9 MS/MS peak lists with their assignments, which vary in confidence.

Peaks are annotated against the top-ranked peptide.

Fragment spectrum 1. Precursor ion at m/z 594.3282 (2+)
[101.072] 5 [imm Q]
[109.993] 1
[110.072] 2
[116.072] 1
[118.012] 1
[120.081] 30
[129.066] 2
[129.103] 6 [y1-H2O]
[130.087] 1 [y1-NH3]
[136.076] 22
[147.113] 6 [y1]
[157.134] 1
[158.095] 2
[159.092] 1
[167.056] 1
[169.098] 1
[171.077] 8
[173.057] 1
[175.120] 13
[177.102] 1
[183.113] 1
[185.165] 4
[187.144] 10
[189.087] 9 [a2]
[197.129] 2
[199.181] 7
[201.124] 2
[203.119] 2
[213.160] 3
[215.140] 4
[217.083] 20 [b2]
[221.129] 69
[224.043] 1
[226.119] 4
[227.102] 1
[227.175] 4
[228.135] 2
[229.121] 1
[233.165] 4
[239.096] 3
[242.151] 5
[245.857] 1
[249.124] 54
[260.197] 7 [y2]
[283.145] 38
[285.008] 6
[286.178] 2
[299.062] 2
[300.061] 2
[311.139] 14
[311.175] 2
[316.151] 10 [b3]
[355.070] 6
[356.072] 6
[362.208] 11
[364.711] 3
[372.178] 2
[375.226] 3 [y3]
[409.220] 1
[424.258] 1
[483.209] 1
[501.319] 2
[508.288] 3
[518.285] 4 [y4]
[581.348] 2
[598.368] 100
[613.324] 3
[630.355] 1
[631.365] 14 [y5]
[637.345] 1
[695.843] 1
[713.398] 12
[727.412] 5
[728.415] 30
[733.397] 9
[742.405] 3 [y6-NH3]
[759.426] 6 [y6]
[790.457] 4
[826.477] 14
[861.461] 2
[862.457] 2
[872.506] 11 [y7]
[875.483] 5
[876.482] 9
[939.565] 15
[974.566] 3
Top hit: TDVLQLE(me)DLK
Reliability: 0.40
Measured neutral mass: 1186.642 Da

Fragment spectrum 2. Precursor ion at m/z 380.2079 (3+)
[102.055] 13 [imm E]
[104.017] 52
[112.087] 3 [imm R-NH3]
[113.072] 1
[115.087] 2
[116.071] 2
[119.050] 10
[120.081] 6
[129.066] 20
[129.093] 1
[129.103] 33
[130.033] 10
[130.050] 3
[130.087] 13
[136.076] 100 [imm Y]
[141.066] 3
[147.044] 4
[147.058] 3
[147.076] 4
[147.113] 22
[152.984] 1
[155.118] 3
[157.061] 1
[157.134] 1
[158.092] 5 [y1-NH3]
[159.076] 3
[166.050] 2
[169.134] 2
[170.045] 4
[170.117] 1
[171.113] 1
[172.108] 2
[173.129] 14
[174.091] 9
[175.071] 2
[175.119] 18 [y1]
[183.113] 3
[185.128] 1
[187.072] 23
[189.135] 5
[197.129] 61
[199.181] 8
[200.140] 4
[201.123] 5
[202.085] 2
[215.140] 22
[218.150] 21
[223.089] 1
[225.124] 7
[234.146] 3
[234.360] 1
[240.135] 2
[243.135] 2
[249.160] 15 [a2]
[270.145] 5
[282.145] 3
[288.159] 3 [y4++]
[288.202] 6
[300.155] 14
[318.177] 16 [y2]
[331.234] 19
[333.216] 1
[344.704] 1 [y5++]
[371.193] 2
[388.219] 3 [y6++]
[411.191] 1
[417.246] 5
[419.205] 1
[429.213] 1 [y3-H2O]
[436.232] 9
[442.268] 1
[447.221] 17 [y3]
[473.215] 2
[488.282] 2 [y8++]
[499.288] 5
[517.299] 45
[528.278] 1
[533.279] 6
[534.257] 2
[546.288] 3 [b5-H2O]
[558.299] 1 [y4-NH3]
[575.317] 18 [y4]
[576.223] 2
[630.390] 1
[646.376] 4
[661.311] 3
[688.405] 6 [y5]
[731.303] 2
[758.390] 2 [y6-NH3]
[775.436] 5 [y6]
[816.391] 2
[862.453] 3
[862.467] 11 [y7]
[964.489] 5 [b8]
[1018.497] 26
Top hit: YLSSLKEE(me)R
Reliability: 0.85
Modified residues: methylation on E8
Elemental formula: C50H83N13O17
Measured neutral mass: 1137.602 Da

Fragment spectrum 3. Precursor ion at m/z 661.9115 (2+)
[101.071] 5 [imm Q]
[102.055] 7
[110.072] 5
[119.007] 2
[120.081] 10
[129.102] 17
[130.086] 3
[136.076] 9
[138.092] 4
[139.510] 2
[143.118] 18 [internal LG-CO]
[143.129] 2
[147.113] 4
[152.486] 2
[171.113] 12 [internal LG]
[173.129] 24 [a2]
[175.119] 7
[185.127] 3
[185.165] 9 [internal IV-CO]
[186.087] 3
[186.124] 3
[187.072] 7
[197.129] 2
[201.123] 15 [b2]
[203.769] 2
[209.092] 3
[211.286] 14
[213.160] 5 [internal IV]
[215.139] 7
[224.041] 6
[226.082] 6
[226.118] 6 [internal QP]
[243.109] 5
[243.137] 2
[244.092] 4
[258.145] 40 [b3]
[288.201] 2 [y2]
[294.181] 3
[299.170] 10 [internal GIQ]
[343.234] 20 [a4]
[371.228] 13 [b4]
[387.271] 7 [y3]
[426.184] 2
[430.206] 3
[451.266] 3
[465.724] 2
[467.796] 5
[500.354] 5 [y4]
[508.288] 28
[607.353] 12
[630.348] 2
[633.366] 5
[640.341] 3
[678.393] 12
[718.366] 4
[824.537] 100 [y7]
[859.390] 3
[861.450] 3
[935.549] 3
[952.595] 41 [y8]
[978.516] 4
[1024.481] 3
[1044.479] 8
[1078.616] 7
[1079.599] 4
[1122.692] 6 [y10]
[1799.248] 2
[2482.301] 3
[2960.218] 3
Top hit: SLGIQPNIIVVR(me)
Reliability: 0.35
Measured neutral mass: 1321.808 Da

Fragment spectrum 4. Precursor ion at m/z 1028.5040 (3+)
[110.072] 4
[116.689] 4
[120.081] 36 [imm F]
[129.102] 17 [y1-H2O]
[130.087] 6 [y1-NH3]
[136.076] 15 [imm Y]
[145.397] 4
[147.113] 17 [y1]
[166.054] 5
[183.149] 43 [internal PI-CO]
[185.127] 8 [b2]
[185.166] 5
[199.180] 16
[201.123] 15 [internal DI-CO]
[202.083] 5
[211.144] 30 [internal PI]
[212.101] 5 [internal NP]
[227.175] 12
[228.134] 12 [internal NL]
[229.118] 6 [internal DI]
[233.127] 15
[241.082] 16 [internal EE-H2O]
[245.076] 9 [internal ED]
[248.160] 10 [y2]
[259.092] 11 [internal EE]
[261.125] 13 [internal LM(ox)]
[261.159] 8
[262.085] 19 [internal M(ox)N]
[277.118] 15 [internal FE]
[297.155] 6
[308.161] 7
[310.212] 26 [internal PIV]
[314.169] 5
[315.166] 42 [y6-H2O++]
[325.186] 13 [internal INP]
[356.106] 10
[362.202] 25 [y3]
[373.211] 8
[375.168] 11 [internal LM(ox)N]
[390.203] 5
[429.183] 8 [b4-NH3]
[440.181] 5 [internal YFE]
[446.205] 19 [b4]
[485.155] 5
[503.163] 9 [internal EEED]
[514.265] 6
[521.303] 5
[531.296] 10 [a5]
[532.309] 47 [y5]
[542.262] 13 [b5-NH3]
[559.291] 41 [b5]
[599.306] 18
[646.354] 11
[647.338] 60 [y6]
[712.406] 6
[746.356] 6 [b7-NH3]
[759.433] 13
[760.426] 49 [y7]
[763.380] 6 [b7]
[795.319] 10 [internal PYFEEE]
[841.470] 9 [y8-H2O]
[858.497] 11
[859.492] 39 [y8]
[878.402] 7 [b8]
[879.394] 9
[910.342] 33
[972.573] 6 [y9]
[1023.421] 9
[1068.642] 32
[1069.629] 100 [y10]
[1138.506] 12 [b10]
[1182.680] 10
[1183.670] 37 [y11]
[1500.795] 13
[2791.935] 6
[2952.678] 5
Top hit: ALM(ox)NLGFDPYFEEEDINPIVLN(deam)GLNTK
Reliability: 0.99
Modified residues: oxidation on M3 and deamidation on N22
Elemental formula: C139H211N31O46S
Measured neutral mass: 3082.490 Da

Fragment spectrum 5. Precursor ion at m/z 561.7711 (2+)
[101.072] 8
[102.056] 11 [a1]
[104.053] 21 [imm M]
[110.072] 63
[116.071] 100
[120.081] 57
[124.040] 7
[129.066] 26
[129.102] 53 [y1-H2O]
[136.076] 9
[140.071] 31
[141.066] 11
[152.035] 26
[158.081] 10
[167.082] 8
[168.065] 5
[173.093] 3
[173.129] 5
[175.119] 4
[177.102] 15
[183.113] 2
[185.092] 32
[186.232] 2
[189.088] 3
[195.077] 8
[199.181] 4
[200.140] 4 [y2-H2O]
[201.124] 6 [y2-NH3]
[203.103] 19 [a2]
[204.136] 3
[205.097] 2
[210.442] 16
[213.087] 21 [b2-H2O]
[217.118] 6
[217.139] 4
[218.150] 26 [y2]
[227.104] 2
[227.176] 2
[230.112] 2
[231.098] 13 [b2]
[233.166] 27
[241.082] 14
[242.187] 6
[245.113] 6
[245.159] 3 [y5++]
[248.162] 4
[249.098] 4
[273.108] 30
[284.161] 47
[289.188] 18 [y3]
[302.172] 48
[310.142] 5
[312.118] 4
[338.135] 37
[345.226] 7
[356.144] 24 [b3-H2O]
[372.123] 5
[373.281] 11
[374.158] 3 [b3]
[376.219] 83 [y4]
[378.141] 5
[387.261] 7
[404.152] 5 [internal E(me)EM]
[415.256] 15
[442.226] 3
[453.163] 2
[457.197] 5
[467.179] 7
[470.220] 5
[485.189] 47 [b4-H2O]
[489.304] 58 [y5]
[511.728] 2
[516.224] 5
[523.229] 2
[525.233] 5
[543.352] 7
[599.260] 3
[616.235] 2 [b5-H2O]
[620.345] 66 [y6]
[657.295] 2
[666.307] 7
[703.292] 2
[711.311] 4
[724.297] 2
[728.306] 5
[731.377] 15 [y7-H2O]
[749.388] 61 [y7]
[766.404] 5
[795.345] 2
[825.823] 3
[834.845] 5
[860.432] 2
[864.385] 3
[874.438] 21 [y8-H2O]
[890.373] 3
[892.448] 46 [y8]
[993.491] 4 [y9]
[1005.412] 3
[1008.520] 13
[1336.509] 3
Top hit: ETE(me)EMISAAK
Reliability: 0.90
Modified residues: methylation on E3
Elemental formula: C46H79N11O19S
Measured neutral mass: 1121.528 Da

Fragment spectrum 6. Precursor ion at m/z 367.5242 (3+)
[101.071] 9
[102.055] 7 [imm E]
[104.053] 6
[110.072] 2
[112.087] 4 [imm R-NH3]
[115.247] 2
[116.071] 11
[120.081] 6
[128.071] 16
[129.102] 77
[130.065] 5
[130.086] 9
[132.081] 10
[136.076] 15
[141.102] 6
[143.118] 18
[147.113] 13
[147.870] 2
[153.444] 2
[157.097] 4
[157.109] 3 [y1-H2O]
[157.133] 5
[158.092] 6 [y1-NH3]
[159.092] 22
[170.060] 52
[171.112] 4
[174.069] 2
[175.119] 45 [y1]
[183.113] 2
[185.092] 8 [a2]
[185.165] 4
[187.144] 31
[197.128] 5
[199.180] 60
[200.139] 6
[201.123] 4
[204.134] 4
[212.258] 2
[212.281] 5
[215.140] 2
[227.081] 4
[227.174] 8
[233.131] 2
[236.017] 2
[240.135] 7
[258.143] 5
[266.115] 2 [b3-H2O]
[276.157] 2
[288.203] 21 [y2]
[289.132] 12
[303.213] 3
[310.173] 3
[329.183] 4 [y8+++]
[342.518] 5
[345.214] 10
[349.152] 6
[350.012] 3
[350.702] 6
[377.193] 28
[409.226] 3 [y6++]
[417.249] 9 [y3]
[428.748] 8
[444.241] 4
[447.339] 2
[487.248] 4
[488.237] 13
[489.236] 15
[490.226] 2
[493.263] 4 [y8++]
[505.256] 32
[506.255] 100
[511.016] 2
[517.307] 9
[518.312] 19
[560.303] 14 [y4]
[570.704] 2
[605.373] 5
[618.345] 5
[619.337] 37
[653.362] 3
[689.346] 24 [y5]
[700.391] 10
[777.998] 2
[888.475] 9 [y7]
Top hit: DPAKEE(me)ELR
Reliability: 0.85
Close rivals: DPAKEEE(me)LR 0.05
Modified residues: methylation on E6
Elemental formula: C46H77N13O18
Measured neutral mass: 1099.551 Da

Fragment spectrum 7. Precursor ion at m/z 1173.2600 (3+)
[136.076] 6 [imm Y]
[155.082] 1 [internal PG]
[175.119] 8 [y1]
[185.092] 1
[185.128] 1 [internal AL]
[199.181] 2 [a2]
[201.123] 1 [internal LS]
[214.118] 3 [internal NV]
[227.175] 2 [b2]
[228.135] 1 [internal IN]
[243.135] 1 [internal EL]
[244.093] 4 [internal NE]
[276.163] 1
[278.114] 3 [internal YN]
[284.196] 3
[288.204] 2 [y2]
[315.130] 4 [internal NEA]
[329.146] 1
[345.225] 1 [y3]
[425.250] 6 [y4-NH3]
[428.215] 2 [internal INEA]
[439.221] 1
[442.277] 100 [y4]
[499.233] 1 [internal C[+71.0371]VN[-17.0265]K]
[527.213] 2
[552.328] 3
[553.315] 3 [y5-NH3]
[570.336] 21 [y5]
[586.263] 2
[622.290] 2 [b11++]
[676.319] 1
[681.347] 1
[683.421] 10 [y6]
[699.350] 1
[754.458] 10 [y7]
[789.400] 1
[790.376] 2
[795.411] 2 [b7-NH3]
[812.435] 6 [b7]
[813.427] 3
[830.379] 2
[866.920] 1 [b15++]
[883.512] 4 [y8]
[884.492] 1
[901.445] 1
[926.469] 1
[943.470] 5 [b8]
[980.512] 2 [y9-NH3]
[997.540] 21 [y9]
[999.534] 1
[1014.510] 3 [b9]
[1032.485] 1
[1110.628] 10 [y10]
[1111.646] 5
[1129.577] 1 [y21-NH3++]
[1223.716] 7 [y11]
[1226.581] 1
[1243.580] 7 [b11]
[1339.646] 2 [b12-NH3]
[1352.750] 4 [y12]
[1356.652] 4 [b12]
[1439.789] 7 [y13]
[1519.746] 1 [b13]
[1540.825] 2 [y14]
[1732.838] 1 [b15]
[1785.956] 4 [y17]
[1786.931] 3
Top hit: LLSC[+71.0371]VN[-17.0265]KMANDIYNVGSTTSELINEALQPGLR
Reliability: 0.35
Measured neutral mass: 3516.758 Da

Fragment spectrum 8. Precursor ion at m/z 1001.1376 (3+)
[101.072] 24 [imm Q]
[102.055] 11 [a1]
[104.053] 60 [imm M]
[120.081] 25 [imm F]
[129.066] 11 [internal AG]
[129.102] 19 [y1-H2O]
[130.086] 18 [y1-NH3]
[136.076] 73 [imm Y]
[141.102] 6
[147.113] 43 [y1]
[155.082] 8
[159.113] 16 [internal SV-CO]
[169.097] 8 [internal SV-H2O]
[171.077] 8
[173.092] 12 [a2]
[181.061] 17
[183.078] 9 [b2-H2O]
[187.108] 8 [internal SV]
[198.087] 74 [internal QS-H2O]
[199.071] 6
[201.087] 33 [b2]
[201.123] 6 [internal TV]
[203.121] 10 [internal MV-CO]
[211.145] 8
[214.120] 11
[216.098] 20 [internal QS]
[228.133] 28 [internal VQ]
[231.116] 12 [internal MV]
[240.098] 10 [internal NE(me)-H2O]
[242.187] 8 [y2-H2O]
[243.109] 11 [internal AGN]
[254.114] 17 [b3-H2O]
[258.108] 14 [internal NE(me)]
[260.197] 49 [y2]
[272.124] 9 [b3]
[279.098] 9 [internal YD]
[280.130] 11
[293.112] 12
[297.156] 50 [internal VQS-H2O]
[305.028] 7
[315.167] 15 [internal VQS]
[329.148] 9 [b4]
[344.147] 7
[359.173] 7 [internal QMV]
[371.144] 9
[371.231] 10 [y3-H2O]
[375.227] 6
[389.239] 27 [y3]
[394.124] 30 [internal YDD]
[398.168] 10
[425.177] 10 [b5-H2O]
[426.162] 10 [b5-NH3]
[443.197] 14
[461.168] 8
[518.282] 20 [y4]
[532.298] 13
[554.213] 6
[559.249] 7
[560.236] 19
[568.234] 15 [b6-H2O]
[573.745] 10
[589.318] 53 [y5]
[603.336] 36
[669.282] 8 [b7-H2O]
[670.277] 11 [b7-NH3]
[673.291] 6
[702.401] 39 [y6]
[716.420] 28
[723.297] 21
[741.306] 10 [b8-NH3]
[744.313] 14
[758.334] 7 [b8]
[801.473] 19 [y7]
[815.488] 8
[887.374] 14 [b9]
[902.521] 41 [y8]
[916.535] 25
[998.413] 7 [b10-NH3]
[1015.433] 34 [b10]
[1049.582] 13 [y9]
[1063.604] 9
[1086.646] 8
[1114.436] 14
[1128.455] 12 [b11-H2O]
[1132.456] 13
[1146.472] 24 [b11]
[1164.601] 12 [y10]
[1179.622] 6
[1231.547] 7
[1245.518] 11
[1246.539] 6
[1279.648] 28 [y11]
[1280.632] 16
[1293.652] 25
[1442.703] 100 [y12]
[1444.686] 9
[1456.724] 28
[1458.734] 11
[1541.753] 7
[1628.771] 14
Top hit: EAAGNE(me)TAEQMVQSVYDDFTVIAEELK
Reliability: 0.90
Modified residues: methylation on E6
Elemental formula: C129H201N31O49S
Measured neutral mass: 3000.391 Da

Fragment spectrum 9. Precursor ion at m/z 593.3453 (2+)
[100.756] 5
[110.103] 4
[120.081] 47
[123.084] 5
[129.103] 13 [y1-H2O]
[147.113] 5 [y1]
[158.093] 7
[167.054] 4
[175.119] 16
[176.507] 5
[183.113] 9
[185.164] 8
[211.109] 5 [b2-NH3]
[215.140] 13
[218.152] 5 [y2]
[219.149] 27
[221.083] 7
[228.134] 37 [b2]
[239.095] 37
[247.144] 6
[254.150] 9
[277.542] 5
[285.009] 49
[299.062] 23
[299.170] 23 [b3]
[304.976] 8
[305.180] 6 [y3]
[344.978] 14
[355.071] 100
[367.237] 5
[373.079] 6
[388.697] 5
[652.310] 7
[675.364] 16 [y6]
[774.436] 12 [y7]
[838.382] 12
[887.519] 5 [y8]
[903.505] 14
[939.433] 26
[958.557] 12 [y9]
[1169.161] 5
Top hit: LNALVNE(me)ISAK
Reliability: 0.85
Modified residues: methylation on E7
Elemental formula: C52H92N14O17
Measured neutral mass: 1184.676 Da

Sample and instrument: In terms of species, the sample is from Bacillus subtilis subsp. subtilis str. 168. Proteins were subjected to digestion with trypsin. Instrument used: Q Exactive.